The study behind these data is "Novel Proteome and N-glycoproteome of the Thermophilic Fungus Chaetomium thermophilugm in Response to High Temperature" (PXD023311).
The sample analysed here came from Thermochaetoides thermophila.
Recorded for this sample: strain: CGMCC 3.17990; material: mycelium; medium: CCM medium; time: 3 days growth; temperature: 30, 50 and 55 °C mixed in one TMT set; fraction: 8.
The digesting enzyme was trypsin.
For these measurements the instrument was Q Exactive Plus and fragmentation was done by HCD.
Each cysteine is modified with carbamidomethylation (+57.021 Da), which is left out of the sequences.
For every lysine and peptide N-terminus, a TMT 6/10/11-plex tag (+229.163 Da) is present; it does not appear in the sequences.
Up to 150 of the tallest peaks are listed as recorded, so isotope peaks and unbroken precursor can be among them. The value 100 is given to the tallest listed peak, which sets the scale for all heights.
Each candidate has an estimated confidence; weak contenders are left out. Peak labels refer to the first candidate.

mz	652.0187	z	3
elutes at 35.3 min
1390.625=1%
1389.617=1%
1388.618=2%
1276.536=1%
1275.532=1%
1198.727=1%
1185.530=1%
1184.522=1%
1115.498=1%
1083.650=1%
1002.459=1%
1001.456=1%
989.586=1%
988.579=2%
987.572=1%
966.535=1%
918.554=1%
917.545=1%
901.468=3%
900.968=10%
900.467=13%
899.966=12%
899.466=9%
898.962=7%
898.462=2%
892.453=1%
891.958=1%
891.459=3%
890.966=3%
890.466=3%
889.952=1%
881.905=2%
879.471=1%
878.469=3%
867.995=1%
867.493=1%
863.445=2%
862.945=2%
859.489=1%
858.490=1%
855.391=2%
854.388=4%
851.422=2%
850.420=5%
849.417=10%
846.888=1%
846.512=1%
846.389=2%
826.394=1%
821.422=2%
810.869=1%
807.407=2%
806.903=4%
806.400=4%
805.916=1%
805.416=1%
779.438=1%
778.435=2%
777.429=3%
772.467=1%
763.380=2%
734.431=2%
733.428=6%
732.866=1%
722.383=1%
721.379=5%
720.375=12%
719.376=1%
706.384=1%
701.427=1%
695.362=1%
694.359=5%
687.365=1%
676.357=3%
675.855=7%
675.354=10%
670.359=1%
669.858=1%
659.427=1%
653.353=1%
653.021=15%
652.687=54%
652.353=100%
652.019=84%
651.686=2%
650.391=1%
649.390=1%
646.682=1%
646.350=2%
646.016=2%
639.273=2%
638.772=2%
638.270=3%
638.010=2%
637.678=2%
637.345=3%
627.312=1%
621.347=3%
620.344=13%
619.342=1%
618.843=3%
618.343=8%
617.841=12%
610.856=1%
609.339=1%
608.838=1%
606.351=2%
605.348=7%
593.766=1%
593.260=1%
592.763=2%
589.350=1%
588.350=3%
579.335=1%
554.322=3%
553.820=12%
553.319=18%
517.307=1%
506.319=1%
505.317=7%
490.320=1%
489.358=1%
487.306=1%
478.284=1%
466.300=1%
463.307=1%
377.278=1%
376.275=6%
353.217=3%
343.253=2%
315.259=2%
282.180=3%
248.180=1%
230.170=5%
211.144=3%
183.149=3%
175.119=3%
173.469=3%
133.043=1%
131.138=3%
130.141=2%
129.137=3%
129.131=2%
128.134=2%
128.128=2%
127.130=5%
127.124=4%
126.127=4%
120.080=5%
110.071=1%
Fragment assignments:
175.119,y1
517.307,y5
588.350,y6
701.427,y7
772.467,y8
1083.650,y11
617.841,y12++
675.354,y13++
732.866,y14++
806.400,y15++
343.253,b1
490.320,b2
605.348,b3
720.375,b4
608.838,y12-H2O++
315.259,a1
646.016,precursor-H2O+++
652.019,precursor+++
120.080,imm(F)
230.170,cleaved tag
126.127,reporter ion
127.124,reporter ion
127.130,reporter ion
128.128,reporter ion
128.134,reporter ion
129.131,reporter ion
129.137,reporter ion
130.141,reporter ion
131.138,reporter ion
589.350,y6 M+1
606.351,b3 M+1
609.339,y12-H2O++ M+1
618.343,y12++ M+1
618.843,y12++ M+2
619.342,y12++ M+3
646.350,precursor-H2O+++ M+1
646.682,precursor-H2O+++ M+2
652.353,precursor+++ M+1
652.687,precursor+++ M+2
653.021,precursor+++ M+3
675.855,y13++ M+1
676.357,y13++ M+2
721.379,b4 M+1
722.383,b4 M+2
806.903,y15++ M+1
807.407,y15++ M+2
Best hit: IFDDEPLTALAATIGR, carrying a sodium ion in place of a proton (+21.982 Da) at an undetermined site (highly likely)
Source protein: V-type proton ATPase subunit C (CTHT_0059350, G0SEQ7); Location: 15-30; Organism: Chaetomium thermophilum; Neutral mass: 1953.034 Da